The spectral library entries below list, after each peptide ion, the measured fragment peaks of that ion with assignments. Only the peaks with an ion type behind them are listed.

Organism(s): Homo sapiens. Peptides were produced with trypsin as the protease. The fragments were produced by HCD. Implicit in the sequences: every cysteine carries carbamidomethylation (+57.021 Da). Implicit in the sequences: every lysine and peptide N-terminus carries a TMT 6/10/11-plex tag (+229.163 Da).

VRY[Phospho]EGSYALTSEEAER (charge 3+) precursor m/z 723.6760
102.055 (8) <imm. E>
112.087 (5) <imm. R-NH3>
136.076 (49) <imm. Y>
157.134 (7) <int AL-CO>
158.093 (9) <y1-NH3>
175.119 (57) <y1>
185.128 (4) <int AL>
189.087 (5) <int TS>
201.087 (5) <int EA>
217.082 (6) <int SE>
230.170 (8) <intact tag>
235.108 (4) <int YA>
243.174 (7) <b2++>
287.135 (5) <y2-NH3>
304.161 (4) <y2>
329.239 (4) <b1>
346.125 (4) <int SEE>
358.172 (6) <y3-NH3>
375.199 (27) <y3>
429.210 (19) <b4++>
457.720 (10) <b5++>
486.231 (5) <y4-H2O>
492.231 (21) <b6-H2O++>
501.236 (17) <b6++>
504.241 (26) <y4>
573.763 (43) <b7-H2O++>
582.768 (47) <b7++>
609.281 (10) <b8-H2O++>
618.287 (100) <b8++>
633.284 (19) <y5>
665.825 (4) <b9-H2O++>
674.829 (28) <b9++>
691.015 (28) <precursor-H3PO4+++>
711.347 (4) <b3-NH3>
716.347 (31) <b10-H2O++>
717.671 (36) <precursor-H2O+++>
720.316 (62) <y6>
725.352 (6) <b10++>
759.865 (5) <b11-H2O++>
803.354 (8) <y7-H2O>
821.364 (98) <y7>
824.385 (11) <b12-H2O++>
833.391 (7) <b12++>
897.407 (5) <b5-NH3>
897.911 (11) <b13++>
914.433 (4) <b5>
916.437 (6) <y8-H2O>
933.430 (5) <b14++>
934.448 (53) <y8>
973.471 (4) <a6>
983.455 (10) <b6-H2O>
984.439 (7) <b6-NH3>
987.475 (4) <y9-H2O>
1001.466 (7) <b6>
1005.485 (34) <y9>
1136.534 (8) <a7>
1164.529 (9) <b7>
1168.548 (8) <y10>
1207.571 (10) <a8>
1218.542 (4) <b8-NH3>
1235.566 (19) <b8>
1255.581 (4) <y11>
1312.602 (7) <y12>
1348.650 (4) <b9>
Confidence: firm

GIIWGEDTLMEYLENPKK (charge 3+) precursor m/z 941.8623
102.056 (16) <imm. E>
104.053 (19) <imm. M>
136.076 (61) <imm. Y>
159.092 (13) <imm. W>
187.072 (8) <int GE>
212.103 (5) <int NP>
215.140 (4) <int TL>
230.171 (100) <intact tag>
243.134 (6) <int LE>
245.077 (11) <int ED>
261.091 (11) <int ME>
287.192 (28) <b1>
293.113 (5) <int EY>
372.281 (23) <a2>
376.276 (68) <y1>
400.276 (64) <b2>
415.797 (41) <y3++>
455.319 (6) <int PK>
472.819 (24) <y4++>
485.365 (12) <a3>
488.177 (9) <int WGED>
513.361 (76) <b3>
537.340 (11) <y5++>
593.882 (13) <y6++>
671.446 (7) <a4>
675.414 (15) <y7++>
699.440 (31) <b4>
733.535 (10) <y2>
739.936 (6) <y8++>
756.460 (15) <b5>
830.587 (69) <y3>
885.503 (19) <b6>
936.183 (5) <precursor-NH3+++>
944.630 (26) <y4>
970.036 (4) <y12++>
1000.531 (31) <b7>
1055.660 (5) <y5-H2O>
1063.066 (7) <y14++>
1063.569 (10) <y14++ iso1>
1073.673 (24) <y5>
1083.570 (11) <b8-H2O>
1101.580 (37) <b8>
1156.106 (7) <y15++>
1186.758 (15) <y6>
1214.663 (24) <b9>
1345.706 (14) <b10>
1349.823 (17) <y7>
1474.748 (21) <b11>
1478.863 (7) <y8>
1609.911 (9) <y9>
1637.804 (5) <b12>
Confidence: firm

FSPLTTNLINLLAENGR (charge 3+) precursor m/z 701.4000
102.056 (19) <imm. E>
112.087 (9) <imm. R-NH3>
120.081 (31) <imm. F>
158.093 (15) <y1-NH3>
175.119 (33) <y1>
230.170 (100) <intact tag>
299.135 (7) <int TTN-H2O>
317.145 (12) <int TTN>
329.157 (12) <y3-NH3>
341.218 (25) <int NLI>
346.184 (31) <y3>
377.238 (19) <b1>
464.271 (56) <b2>
475.225 (23) <y4>
529.236 (7) <y5-NH3>
546.264 (62) <y5>
646.413 (21) <a4>
659.347 (62) <y6>
674.408 (68) <b4>
757.449 (16) <b5-H2O>
772.432 (27) <y7>
775.455 (44) <b5>
858.493 (19) <b6-H2O>
869.450 (14) <y8-NH3>
876.502 (20) <b6>
886.474 (83) <y8>
962.550 (9) <a7>
982.531 (7) <y9-NH3>
990.547 (56) <b7>
999.559 (38) <y9>
1103.630 (17) <b8>
1112.641 (7) <y10>
Confidence: firm

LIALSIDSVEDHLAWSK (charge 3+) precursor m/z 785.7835
102.056 (3) <imm. E>
110.072 (100) <imm. H>
159.092 (3) <imm. W>
159.113 (3) <int SV-CO>
173.129 (3) <int LS-CO>
187.108 (1) <int SV>
201.124 (4) <int LS>
203.067 (2) <int DS>
223.156 (4) <y2-H2O++>
225.098 (10) <int DH-CO>
229.119 (3) <int ID>
230.171 (34) <intact tag>
251.151 (7) <int HL>
253.094 (7) <int DH>
298.140 (1) <int SID-H2O>
315.260 (6) <a1>
316.151 (5) <int SID>
322.188 (2) <int HLA>
343.255 (17) <b1>
364.126 (2) <int EDH-H2O>
366.178 (4) <int DHL>
376.276 (21) <y1>
382.136 (5) <int EDH>
428.344 (3) <a2>
456.339 (15) <b2>
463.308 (33) <y2>
485.788 (3) <y6++>
527.376 (19) <b3>
640.460 (20) <b4>
649.388 (32) <y3>
709.481 (7) <b5-H2O>
720.425 (54) <y4>
727.492 (22) <b5>
761.920 (11) <b12++>
779.779 (2) <precursor-H2O+++>
818.462 (3) <b13++>
822.567 (4) <b6-H2O>
833.509 (21) <y5>
840.578 (4) <b6>
853.981 (3) <b14++>
955.603 (18) <b7>
970.570 (5) <y6>
1024.626 (7) <b8-H2O>
1042.635 (10) <b8>
1085.594 (2) <y7>
1113.707 (2) <a9>
1123.693 (4) <b9-H2O>
1141.704 (3) <b9>
1214.639 (3) <y8>
1270.749 (5) <b10>
1385.776 (25) <b11>
Confidence: firm